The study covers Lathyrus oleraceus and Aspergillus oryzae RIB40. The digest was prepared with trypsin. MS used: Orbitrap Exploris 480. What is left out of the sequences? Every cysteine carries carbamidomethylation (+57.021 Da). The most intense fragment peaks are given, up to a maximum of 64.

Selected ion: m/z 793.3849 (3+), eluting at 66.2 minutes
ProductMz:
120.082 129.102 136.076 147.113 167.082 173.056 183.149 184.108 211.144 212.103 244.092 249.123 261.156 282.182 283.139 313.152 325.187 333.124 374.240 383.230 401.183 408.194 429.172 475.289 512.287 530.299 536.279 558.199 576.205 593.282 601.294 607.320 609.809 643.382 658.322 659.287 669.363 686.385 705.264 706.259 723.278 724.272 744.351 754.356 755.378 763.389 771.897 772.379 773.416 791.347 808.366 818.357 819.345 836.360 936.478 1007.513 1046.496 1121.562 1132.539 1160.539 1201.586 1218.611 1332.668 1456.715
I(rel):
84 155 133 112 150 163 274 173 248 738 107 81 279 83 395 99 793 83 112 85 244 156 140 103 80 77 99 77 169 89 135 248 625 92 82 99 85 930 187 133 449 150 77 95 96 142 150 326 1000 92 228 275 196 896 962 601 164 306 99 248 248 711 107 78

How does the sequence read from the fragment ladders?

With a charge of 3+, the precursor at m/z 793.3849 amounts to 2377.133 Da as a neutral molecule.

y ions: C-terminus first, starting mass water plus a proton (19.018):
y1 147.113: +128.095 = K
y2 261.156: +114.043 = N
y3 374.240: +113.084 = L/I
y4 475.289: +101.049 = T
y6 686.385: +211.096 = possibly N + P (order not shown)
y7 773.416: +87.031 = S
y8 936.478: +163.062 = Y
y9 1007.513: +71.035 = A
y10 1121.562: +114.049 = N
y11 1218.611: +97.049 = P
y12 1332.668: +114.057 = N
Difference between MH+ and the last y ion: 1045.47 = a gap, not read here

Reading from the N-terminal end, the b series starts at a proton (1.007):
b2 173.056: +172.049 = possibly D + G (order not shown)
b3 244.092: +71.036 = A
b5 429.172: +185.080 = possibly A + N, or G + Q (order not shown)
b6 576.205: +147.033 = M(+15.99)
b7 723.278: +147.073 = F
b8 836.360: +113.082 = L/I
b10 1046.496: +210.136 = possibly L/I + P (order not shown)
b11 1160.539: +114.043 = N

Together the steps give [172.049 Da]A[185.080 Da]M(ox)FL[210.136 Da]NPNAYS[211.096 Da]TLNK, with each open stretch written as its mass. Any L could be I.

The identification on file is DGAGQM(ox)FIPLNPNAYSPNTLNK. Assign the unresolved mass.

172.049 Da is DG, whose residues add up to 172.048.
185.080 Da is GQ, whose residues add up to 185.080.
210.136 Da is PL, whose residues add up to 210.137.
211.096 Da is PN, whose residues add up to 211.096.
The peptide's calculated mass is 2377.137 Da.

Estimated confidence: 0.99
Fragment annotation:
- 120.082: F immonium
- 129.102: y1-H2O
- 136.076: Y immonium
- 147.113: y1
- 173.056: b2
- 183.149: internal IP-CO
- 184.108: internal NP-CO
- 211.144: internal IP
- 212.103: internal NP
- 244.092: b3
- 261.156: y2
- 283.139: internal PNA
- 313.152: internal PNT
- 325.187: internal PLN
- 333.124: internal GQM(ox)
- 374.240: y3
- 408.194: internal M(ox)FI
- 429.172: b5
- 475.289: y4
- 536.279: internal PLNPN
- 558.199: b6-H2O
- 576.205: b6
- 601.294: y11-NH3²⁺
- 607.320: internal PLNPNA
- 609.809: y11²⁺
- 658.322: y12-NH3²⁺
- 669.363: y6-NH3
- 686.385: y6
- 705.264: b7-H2O
- 706.259: b7-NH3
- 723.278: b7
- 763.389: y14-NH3²⁺
- 771.897: y14²⁺
- 773.416: y7
- 808.366: a8
- 818.357: b8-H2O
- 836.360: b8
- 936.478: y8
- 1007.513: y9
- 1046.496: b10
- 1121.562: y10
- 1132.539: a11
- 1160.539: b11
- 1201.586: y11-NH3
- 1218.611: y11
- 1332.668: y12